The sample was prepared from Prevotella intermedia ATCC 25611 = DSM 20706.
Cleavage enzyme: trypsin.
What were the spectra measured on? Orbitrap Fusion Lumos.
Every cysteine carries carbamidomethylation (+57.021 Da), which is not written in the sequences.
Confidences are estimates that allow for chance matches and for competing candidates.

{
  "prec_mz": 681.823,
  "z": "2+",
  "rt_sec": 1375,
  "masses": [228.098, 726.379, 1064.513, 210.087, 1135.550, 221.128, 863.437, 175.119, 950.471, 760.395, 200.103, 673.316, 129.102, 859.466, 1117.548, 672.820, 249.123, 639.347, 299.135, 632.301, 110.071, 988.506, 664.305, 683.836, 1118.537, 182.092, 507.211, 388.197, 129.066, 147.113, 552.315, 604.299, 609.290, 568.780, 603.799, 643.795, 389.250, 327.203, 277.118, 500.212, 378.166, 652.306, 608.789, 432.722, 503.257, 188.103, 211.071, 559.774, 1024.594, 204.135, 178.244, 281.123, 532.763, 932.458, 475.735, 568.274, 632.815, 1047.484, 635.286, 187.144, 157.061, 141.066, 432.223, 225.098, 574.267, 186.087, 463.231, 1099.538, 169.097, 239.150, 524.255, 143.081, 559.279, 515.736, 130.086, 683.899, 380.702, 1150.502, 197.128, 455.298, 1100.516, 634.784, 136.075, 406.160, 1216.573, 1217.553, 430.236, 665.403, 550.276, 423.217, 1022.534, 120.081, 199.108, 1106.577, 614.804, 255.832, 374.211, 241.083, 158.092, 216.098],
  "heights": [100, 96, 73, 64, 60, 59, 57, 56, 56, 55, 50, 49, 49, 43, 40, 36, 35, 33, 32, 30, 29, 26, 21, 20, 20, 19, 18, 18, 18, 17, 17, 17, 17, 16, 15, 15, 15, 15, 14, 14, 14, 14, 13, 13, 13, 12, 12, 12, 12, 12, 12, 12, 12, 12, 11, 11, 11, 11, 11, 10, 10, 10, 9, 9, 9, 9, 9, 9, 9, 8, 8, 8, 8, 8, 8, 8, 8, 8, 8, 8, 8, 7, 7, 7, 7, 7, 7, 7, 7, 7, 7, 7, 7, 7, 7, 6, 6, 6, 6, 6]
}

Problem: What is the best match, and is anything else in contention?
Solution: (+42.01)-NAANSHSSYTLR (prob. 0.85)

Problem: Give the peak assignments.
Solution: {"y1 +R": 175.12, "y3 +TL": 389.25, "y4 +Y": 552.32, "y5 +S": 639.35, "y6 +S": 726.38, "y7 +H": 863.44, "y7(2+)": 432.22, "y8 +S": 950.47, "y8(2+)": 475.74, "y9 +N": 1064.51, "y9(2+)": 532.76, "y10 +A": 1135.55, "y10(2+)": 568.27, "y11(2+) +A": 603.80, "b1 +(+42.01)-N": 157.06, "b2 +A": 228.10, "b3 +A": 299.14, "b5 +NS": 500.21, "y1-NH3": 158.09, "y7-H2O(2+)": 423.22, "y8-H2O": 932.46, "y9-NH3": 1047.48, "y10-H2O": 1117.55, "y10-H2O(2+)": 559.28, "b2-H2O": 210.09, "b2-NH3": 211.07, "b3-H2O": 281.12, "a1": 129.07, "a2": 200.10, "prec-H2O(2+)": 672.82, "prec-NH3(2+)": 673.32, "internal AA": 143.08, "internal AN": 186.09, "internal SH": 225.10, "Imm-H": 110.07, "Imm-Y": 136.08, "y11(2+) M+1": 604.30}

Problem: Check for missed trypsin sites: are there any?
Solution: No site was missed.

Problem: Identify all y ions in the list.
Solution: y1, y3, y4, y5, y6, y7, y8, y9, y10 and y11.